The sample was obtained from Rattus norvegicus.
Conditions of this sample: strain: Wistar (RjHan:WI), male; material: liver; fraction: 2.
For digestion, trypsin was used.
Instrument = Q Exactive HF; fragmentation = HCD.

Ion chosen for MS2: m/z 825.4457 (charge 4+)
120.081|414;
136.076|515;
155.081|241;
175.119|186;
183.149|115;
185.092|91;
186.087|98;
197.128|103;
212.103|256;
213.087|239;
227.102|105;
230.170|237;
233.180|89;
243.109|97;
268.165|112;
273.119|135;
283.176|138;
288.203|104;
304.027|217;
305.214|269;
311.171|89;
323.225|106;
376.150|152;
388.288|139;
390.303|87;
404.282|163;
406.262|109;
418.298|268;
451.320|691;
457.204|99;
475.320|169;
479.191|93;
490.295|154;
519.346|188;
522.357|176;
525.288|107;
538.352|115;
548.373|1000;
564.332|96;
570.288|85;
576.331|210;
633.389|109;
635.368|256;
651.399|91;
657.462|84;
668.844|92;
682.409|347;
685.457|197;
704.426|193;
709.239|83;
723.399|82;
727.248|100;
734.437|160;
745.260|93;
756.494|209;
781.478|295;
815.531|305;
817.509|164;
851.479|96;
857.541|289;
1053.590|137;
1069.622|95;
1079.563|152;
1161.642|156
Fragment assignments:
| m/z | ion |
|---|---|
| 451.320 | y1 +K(tmtpro) |
| 522.357 | y2 +A |
| 651.399 | y3 +E |
| 851.479 | y5 +AE |
| 1161.642 | y9 |
| 406.262 | b1 +(tmtpro)-T |
| 519.346 | b2 +I |
| 682.409 | b3 +Y |
| 781.478 | b4 +V |
| 1053.590 | b7 +SGQ |
| 633.389 | y3-H2O |
| 212.103 | internal PGG |
| 273.119 | internal SGQ |
| 311.171 | internal VPGG |
| 457.204 | internal PSSGQ |
| 570.288 | internal PSSGQL |
| 136.076 | immonium Y |
| 305.214 | cleaved tag |
Likeliest peptide: (tmtpro)-TIYVSGQIGMDPSSGQLVPGGVAEEAK(tmtpro)
Match confidence: 90%
Also possible: -
Elemental formula: C132[13C]14H238N32[15N]4O47S
Error: +3.8 ppm
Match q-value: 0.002
Measured neutral mass: 3297.754 Da
Residues the ladder does not order: S5-Q7, I8-V18, P19-V22, A23-E24